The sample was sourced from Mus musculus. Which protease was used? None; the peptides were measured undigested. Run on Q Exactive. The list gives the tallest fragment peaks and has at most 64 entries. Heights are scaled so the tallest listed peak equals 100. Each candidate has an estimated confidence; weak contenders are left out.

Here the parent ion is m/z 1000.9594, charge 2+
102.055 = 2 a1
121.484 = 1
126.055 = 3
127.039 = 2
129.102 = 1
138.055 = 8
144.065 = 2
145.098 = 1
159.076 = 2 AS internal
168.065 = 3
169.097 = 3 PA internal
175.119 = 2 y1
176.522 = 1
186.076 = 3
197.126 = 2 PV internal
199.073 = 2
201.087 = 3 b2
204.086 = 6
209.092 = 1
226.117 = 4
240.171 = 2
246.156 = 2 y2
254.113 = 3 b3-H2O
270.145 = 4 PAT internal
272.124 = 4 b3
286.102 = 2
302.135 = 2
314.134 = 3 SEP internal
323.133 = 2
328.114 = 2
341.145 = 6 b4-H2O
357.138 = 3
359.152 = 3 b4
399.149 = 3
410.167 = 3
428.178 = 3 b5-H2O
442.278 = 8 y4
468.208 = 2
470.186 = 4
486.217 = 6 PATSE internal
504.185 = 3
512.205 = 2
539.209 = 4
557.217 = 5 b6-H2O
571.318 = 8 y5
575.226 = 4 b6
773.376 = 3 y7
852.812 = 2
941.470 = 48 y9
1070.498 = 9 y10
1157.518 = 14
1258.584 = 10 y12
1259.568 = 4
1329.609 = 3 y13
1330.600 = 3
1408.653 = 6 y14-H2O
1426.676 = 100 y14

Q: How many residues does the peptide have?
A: Residue count: 20.

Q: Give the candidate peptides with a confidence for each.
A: EAASSEPATSEPASDEPVAR - 0.99

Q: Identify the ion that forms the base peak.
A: The peak at m/z 1426.676 comes from y14, that is, the last 14 residues (PATSEPASDEPVAR), charge 1+.

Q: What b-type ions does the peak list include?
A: b2, b3, b4 and b6.

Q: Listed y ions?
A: y1, y2, y4, y5, y7, y9, y10, y12, y13 and y14.